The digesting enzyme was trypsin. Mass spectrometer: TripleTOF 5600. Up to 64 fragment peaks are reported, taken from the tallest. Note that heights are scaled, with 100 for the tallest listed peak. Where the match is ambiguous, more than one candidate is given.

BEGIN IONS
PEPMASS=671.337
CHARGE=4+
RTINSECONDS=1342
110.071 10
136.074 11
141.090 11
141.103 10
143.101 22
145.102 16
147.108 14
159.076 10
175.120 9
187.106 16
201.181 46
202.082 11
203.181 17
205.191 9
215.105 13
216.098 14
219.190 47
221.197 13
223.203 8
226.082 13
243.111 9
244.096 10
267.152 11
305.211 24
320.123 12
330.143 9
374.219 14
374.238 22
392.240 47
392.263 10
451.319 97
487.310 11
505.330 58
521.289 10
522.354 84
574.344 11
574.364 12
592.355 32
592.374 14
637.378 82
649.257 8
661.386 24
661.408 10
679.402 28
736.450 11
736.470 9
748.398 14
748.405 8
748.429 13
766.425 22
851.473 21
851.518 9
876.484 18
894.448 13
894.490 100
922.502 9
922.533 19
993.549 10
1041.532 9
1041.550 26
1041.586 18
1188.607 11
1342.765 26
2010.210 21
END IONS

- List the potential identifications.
  [+304.2054]-SISSSQFFGDQNSAADVDAK[+304.2054] 99%

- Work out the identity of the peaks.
  159.076 -> int. SA | 202.082 -> int. NS | 216.098 -> int. SQ | 305.211 -> cleaved tag | 320.123 -> int. FGD | 392.240 -> b1 | 451.319 -> y1 | 487.310 -> b2-H2O | 505.330 -> b2 | 522.354 -> y2 | 574.344 -> b3-H2O | 592.355 -> b3 | 637.378 -> y3 | 661.386 -> b4-H2O | 679.402 -> b4 | 736.450 -> y4 | 748.405 -> b5-H2O | 766.425 -> b5 | 851.473 -> y5 | 876.484 -> b6-H2O | 894.490 -> b6 | 922.502 -> y6 | 993.549 -> y7 | 1041.550 -> b7 | 1188.607 -> b8

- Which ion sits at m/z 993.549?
  m/z 993.549 is labelled y7, which refers to the last 7 residues (AADVDAK), charge 1+.

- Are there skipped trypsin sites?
  No missed sites.

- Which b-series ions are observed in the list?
  b1, b2, b3, b4, b5, b6, b7 and b8.